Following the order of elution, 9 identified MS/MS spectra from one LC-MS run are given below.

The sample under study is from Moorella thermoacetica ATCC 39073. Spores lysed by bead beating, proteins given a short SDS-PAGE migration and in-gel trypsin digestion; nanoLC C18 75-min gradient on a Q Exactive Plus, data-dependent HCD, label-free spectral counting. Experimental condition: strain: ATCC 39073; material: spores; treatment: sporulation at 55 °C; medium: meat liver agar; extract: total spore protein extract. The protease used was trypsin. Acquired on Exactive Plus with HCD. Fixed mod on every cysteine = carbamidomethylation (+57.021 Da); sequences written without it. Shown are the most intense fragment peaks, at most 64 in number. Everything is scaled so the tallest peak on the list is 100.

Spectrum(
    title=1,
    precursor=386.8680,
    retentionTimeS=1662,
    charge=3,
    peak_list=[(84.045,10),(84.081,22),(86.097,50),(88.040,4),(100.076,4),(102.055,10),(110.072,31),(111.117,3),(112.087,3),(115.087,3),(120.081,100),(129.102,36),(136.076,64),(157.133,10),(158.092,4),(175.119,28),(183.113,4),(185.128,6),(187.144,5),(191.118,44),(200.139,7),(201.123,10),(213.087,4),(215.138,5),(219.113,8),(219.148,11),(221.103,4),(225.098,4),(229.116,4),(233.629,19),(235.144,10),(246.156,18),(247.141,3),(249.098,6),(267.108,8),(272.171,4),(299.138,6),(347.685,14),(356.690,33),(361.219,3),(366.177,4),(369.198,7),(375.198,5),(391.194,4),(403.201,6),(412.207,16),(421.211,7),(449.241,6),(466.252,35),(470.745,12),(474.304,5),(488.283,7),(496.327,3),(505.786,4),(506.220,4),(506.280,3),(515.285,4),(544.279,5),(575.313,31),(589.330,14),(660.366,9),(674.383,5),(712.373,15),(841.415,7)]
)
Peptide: AFVEHSLEAR (prob. 99%)
Peak identities: E-18 immonium = 84.045 | L/I immonium = 86.097 | E immonium = 102.055 | H immonium = 110.072 | R-17 immonium = 112.087 | F immonium = 120.081 | y1-17 = 158.092 | y1 = 175.119 | SL-18 internal = 183.113 | a2 = 191.118 | SL internal = 201.123 | b2 = 219.113 | HS internal = 225.098 | VE internal = 229.116 | y2 = 246.156 | EH-18 internal = 249.098 | EH internal = 267.108 | y6-18^2+ = 347.685 | y6^2+ = 356.690 | VEH internal = 366.177 | y3 = 375.198 | y7-18^2+ = 412.207 | y7^2+ = 421.211 | y8^2+ = 470.745 | y4 = 488.283 | y9^2+ = 544.279 | y5 = 575.313 | y6 = 712.373 | y7 = 841.415
Another precursor seems to contribute: LADIVSR/2 at m/z 387.23, with b2 = 185.128 | y3 = 361.219 | y4 = 474.304 | y5 = 589.330 | y6 = 660.366

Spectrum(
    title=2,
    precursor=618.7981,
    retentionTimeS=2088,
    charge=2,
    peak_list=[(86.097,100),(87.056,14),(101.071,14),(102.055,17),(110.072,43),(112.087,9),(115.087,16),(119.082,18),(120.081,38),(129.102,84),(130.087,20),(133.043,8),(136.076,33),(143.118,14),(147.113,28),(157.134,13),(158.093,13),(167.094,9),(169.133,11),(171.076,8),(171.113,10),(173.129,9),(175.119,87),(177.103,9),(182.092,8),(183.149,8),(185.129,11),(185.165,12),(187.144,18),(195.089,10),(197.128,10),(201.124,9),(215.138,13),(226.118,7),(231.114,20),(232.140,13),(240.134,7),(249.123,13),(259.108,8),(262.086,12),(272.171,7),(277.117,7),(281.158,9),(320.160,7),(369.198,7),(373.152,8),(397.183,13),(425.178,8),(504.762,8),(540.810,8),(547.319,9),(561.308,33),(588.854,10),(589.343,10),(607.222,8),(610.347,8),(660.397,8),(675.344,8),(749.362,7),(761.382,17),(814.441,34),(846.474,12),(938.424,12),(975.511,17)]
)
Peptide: TCEGEITTLGR (prob. 99%)
Peak identities: L/I immonium = 86.097 | E immonium = 102.055 | R-17 immonium = 112.087 | C(cam) immonium = 133.043 | y1-17 = 158.093 | y1 = 175.119 | y2 = 232.140 | b2 = 262.086 | y5 = 547.319 | y6 = 660.397 | y8 = 846.474 | y9 = 975.511

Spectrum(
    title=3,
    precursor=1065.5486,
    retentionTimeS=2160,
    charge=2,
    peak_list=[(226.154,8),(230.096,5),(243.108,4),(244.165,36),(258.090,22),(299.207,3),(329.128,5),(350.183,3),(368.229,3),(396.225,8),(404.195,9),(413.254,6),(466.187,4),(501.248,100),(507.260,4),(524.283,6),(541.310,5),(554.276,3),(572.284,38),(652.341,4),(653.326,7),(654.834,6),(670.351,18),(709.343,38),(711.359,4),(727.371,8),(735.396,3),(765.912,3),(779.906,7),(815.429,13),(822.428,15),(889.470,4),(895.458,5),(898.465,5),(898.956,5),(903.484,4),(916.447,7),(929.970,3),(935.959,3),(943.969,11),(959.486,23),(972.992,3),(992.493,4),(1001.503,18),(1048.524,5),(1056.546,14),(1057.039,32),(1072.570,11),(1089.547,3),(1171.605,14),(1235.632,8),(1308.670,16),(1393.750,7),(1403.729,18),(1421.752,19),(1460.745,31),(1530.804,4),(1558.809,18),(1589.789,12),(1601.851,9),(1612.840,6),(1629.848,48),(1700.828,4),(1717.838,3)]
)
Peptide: KGLNQEGPAYIHIHAPCPK (prob. 99%)
Peak identities: y2-18 = 226.154 | PC-28 internal = 230.096 | NQ internal = 243.108 | y2 = 244.165 | PC internal = 258.090 | b3 = 299.207 | APC internal = 329.128 | b4-17 = 396.225 | y3 = 404.195 | b4 = 413.254 | HAPC internal = 466.187 | y4 = 501.248 | b5-17 = 524.283 | b5 = 541.310 | y5 = 572.284 | b6-18 = 652.341 | b6-17 = 653.326 | b12^2+ = 654.834 | b6 = 670.351 | y6 = 709.343 | b7 = 727.371 | b14^2+ = 779.906 | b15^2+ = 815.429 | y7 = 822.428 | b9 = 895.458 | y16^2+ = 916.447 | b17^2+ = 943.969 | y8 = 959.486 | y17^2+ = 972.992 | b18^2+ = 992.493 | y18^2+ = 1001.503 | precursor-18^2+ = 1056.546 | precursor-17^2+ = 1057.039 | y9 = 1072.570 | b11 = 1171.605 | y10 = 1235.632 | b12 = 1308.670 | a13 = 1393.750 | y12 = 1403.729 | b13 = 1421.752 | y13 = 1460.745 | b14 = 1558.809 | y14 = 1589.789 | a15 = 1601.851 | b15 = 1629.848 | y15-17 = 1700.828 | y15 = 1717.838

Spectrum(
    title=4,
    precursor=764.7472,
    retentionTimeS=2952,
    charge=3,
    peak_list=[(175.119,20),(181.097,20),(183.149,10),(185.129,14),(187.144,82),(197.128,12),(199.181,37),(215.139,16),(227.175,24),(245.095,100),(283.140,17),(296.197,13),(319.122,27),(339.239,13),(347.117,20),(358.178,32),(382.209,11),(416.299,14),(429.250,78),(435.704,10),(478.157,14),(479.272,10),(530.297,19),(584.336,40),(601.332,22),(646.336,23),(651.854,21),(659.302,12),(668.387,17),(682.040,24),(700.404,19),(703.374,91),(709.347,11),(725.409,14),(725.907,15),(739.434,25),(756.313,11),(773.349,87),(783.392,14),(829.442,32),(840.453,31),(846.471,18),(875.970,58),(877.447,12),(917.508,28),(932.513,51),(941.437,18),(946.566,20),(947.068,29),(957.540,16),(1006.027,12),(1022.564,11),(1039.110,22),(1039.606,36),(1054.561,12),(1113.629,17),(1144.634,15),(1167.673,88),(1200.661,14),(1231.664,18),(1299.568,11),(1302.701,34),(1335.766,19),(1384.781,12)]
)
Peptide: ALPM[Oxidation]IATENPAPLKEVATPGQK (prob. 99%)
Peak identities: b2 = 185.129 | NPA internal = 283.140 | PLK internal = 339.239 | LPM[Oxidation] internal = 358.178 | y4 = 429.250 | y9^2+ = 479.272 | y5 = 530.297 | y11^2+ = 584.336 | y6 = 601.332 | y13^2+ = 668.387 | y7 = 700.404 | y20^3+ = 703.374 | y14^2+ = 725.409 | y14^2+ M+1 = 725.907 | y8 = 829.442 | y16^2+ = 840.453 | y17^2+ = 875.970 | y9 = 957.540 | y19^2+ = 1006.027 | y20-64^2+ = 1022.564 | y20^2+ = 1054.561 | y11 = 1167.673 | y13 = 1335.766

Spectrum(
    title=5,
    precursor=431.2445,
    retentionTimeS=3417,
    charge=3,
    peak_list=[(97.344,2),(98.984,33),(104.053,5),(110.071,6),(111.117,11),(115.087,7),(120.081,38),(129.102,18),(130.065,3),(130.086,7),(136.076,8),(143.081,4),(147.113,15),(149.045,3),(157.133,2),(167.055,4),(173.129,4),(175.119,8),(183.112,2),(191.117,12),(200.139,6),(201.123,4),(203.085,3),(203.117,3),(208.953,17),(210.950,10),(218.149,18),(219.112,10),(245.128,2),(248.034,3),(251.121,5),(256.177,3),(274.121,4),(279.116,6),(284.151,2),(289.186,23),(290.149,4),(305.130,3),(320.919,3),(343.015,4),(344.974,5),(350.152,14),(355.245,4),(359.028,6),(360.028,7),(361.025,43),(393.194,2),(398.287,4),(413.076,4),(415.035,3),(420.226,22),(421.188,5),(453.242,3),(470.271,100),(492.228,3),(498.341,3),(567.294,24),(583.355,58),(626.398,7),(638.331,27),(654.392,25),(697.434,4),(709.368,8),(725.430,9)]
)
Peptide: RVVDLAAFMAAK (prob. 99%)
Peak identities: M immonium = 104.053 | AA-28 internal = 115.087 | b2-17^2+ = 120.081 | y1-18 = 129.102 | y1-17 = 130.086 | AA internal = 143.081 | y1 = 147.113 | AF-28 internal = 191.117 | y2-18 = 200.139 | y2-17 = 201.123 | MA internal = 203.085 | y2 = 218.149 | AF internal = 219.112 | FM-28 internal = 251.121 | b2 = 256.177 | MAA internal = 274.121 | FM internal = 279.116 | y5^2+ = 284.151 | y3 = 289.186 | AAF internal = 290.149 | AFM internal = 350.152 | b3 = 355.245 | y4 = 420.226 | AAFM internal = 421.188 | b4-17 = 453.242 | b4 = 470.271 | y5 = 567.294 | b5 = 583.355 | a6 = 626.398 | y6 = 638.331 | b6 = 654.392 | a7 = 697.434 | y7 = 709.368 | b7 = 725.430

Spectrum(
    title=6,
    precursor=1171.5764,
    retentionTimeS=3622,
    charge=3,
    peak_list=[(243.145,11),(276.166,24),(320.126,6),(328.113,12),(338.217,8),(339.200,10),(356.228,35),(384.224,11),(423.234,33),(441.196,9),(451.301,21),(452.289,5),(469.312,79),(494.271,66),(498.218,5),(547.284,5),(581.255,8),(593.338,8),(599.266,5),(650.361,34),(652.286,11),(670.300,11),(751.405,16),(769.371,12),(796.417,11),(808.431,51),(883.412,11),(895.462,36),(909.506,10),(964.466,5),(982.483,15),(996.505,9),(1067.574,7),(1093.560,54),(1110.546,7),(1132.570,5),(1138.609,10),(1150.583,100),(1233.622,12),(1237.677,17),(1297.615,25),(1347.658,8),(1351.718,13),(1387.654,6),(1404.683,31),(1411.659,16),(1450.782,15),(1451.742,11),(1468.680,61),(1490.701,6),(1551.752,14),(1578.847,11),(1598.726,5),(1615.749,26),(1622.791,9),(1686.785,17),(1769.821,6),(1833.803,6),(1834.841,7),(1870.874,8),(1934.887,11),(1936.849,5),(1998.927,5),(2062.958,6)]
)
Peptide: INKIPDDLGTAVNVQTM[Oxidation]AFGNM[Oxidation]GPTSGTGVAFTR (prob. 99%)
Peak identities: NK internal = 243.145 | y2 = 276.166 | TM[Oxidation]A internal = 320.126 | PDD internal = 328.113 | b3-18 = 338.217 | b3-17 = 339.200 | b3 = 356.228 | AVNV internal = 384.224 | y3 = 423.234 | IPDD internal = 441.196 | b4-18 = 451.301 | b4-17 = 452.289 | b4 = 469.312 | y4 = 494.271 | PDDLG internal = 498.218 | y11^2+ = 547.284 | y5 = 593.338 | PDDLGT internal = 599.266 | y6 = 650.361 | y7 = 751.405 | b7 = 796.417 | y8 = 808.431 | y9 = 895.462 | b8 = 909.506 | y10 = 996.505 | b10 = 1067.574 | y11 = 1093.560 | y12-18 = 1132.570 | b11 = 1138.609 | y12 = 1150.583 | y13-64 = 1233.622 | b12 = 1237.677 | y13 = 1297.615 | y14-64 = 1347.658 | b13 = 1351.718 | y15-64 = 1404.683 | y14 = 1411.659 | b14 = 1450.782 | y15 = 1468.680 | y16-64 = 1551.752 | b15 = 1578.847 | y16-17 = 1598.726 | y16 = 1615.749 | y17-64 = 1622.791 | y17 = 1686.785 | y18-64 = 1769.821 | y19-64 = 1870.874 | y20-64 = 1998.927

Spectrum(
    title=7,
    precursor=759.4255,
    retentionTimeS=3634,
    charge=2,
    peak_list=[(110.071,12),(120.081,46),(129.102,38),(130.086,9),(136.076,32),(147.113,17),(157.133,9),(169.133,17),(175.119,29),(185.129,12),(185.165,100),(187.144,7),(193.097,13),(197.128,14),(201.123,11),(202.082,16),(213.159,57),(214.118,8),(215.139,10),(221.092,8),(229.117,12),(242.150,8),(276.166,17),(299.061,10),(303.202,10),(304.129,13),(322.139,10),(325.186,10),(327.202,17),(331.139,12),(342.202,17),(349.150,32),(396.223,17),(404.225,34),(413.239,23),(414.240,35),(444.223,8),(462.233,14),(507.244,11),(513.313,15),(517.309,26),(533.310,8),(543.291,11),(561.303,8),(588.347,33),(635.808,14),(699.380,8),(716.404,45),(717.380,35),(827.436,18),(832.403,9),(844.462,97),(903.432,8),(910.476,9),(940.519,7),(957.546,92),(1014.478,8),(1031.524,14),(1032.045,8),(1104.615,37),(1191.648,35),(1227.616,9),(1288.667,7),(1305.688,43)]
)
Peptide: LVNSFIQQAIQTR (prob. 99%)
Peak identities: F immonium = 120.081 | AI-28 internal = 157.133 | y1 = 175.119 | AI internal = 185.129 | a2 = 185.165 | NS internal = 202.082 | b2 = 213.159 | VN internal = 214.118 | IQ internal = 242.150 | y2 = 276.166 | b3 = 327.202 | NSF-18 internal = 331.139 | NSF internal = 349.150 | b4-18 = 396.223 | y3 = 404.225 | NSFI internal = 462.233 | y4 = 517.309 | a5 = 533.310 | b5-18 = 543.291 | b5 = 561.303 | y5 = 588.347 | y6-17 = 699.380 | y6 = 716.404 | y7-17 = 827.436 | y7 = 844.462 | y8-17 = 940.519 | y8 = 957.546 | y9 = 1104.615 | y10 = 1191.648 | y11-17 = 1288.667 | y11 = 1305.688

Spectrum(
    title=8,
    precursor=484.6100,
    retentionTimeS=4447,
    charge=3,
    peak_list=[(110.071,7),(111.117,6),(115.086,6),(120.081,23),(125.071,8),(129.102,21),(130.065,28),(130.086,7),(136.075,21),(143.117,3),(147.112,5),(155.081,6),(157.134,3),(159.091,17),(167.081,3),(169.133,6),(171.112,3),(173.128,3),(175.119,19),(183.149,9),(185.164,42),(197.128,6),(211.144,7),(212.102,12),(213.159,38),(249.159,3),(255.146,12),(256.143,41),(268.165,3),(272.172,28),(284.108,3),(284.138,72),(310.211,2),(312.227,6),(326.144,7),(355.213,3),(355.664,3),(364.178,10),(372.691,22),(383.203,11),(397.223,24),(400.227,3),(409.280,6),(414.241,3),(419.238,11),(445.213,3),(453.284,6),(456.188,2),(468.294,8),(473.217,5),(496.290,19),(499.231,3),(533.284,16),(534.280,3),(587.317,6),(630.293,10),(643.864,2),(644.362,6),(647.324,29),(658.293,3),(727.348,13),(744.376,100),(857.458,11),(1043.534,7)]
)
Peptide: VIVPWLPNNFPR (prob. 99%)
Peak identities: F immonium = 120.081 | W immonium = 159.091 | VP-28 internal = 169.133 | y1 = 175.119 | LP-28 internal = 183.149 | a2 = 185.164 | VP internal = 197.128 | LP internal = 211.144 | PN internal = 212.102 | b2 = 213.159 | y2-17 = 255.146 | PW-28 internal = 256.143 | y2 = 272.172 | PW internal = 284.138 | IVP internal = 310.211 | b3 = 312.227 | PNN internal = 326.144 | y6-17^2+ = 364.178 | y6^2+ = 372.691 | PWL internal = 397.223 | b4 = 409.280 | y3 = 419.238 | IVPW internal = 496.290 | y4 = 533.284 | y5-17 = 630.293 | y5 = 647.324 | y6-17 = 727.348 | y6 = 744.376 | y7 = 857.458 | y8 = 1043.534

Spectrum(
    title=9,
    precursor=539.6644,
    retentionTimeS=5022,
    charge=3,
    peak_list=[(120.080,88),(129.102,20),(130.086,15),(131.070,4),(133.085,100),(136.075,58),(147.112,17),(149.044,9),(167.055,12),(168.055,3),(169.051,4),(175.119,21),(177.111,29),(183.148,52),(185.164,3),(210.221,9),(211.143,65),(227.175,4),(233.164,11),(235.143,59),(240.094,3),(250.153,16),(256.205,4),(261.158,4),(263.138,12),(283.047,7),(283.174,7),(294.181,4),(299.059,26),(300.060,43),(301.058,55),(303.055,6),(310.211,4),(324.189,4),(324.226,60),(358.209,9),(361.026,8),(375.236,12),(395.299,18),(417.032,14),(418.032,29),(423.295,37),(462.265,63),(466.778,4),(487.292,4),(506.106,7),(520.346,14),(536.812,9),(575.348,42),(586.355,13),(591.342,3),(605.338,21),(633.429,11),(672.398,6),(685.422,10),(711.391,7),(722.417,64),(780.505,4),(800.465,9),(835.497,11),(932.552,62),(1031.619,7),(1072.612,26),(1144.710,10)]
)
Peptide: YVPLLVPIFLSSIR (prob. 99%)
Peak identities: F immonium = 120.080 | Y immonium = 136.075 | y1 = 175.119 | a2 = 235.143 | b2 = 263.138 | VPL internal = 310.211 | PLL internal = 324.226 | y3-17 = 358.209 | y3 = 375.236 | VPLL internal = 423.295 | y4 = 462.265 | y8^2+ = 466.778 | PLLVP internal = 520.346 | y5 = 575.348 | b5 = 586.355 | PLLVPI internal = 633.429 | b6 = 685.422 | y6 = 722.417 | y7 = 835.497 | y8 = 932.552 | y9 = 1031.619 | y10 = 1144.710